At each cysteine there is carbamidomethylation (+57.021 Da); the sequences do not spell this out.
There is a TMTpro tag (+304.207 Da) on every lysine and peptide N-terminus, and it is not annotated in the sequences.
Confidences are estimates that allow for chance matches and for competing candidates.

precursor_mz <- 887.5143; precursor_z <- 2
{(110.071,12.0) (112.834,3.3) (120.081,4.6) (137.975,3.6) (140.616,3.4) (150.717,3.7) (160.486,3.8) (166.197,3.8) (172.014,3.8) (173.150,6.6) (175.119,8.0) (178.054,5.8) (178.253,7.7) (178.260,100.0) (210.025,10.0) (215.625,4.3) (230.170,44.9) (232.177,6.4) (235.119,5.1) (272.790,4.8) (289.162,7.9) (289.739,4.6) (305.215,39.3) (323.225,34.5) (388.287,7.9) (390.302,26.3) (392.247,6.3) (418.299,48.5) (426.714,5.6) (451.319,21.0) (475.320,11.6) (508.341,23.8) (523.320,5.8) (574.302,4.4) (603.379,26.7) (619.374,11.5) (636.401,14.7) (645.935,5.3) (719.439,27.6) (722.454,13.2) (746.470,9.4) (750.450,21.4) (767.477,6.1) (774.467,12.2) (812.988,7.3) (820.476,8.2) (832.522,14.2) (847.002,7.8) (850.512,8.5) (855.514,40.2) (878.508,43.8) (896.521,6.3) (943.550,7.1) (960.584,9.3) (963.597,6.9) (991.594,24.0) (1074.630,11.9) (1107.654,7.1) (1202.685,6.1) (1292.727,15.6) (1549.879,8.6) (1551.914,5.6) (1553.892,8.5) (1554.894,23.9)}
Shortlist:
1. IGQFQLM[Oxidation]QGK (99%)
Mass error: +2.0 ppm
Explained intensity: 53%
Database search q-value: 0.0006
Protein match: Isovaleryl-CoA dehydrogenase, mitochondrial (Ivd, Q9JHI5)
Protein positions: 317-326
Neutral mass: 1773.014 Da
Stretches of unproven order: none
Ions assigned:
y(1): 451.32
y(2): 508.34
y(3): 636.40
y(5): 896.52
b(1): 418.30
b(2): 475.32
b(3): 603.38
b(4): 750.45
b(5): 878.51
b(6): 991.59
y(3)-NH3: 619.37
y(4)-CH4SO: 719.44
y(5)-CH4SO: 832.52
y(6)-CH4SO: 960.58
y(7)-CH4SO: 1107.65
y(9)-CH4SO: 1292.73
b(7)-CH4SO: 1074.63
b(8)-CH4SO: 1202.69
a(1): 390.30
a(4): 722.45
a(5): 850.51
a(6): 963.60
p-CH4SO^2+: 855.51
imm F: 120.08
cleaved tag: 305.22

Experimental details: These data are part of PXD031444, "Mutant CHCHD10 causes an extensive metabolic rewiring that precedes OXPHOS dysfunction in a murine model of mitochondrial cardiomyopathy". Source species: Mus musculus. Experimental condition: material: heart. Enzyme used for proteolysis: trypsin. Acquisition details: instrument Orbitrap Fusion Lumos, fragmentation HCD.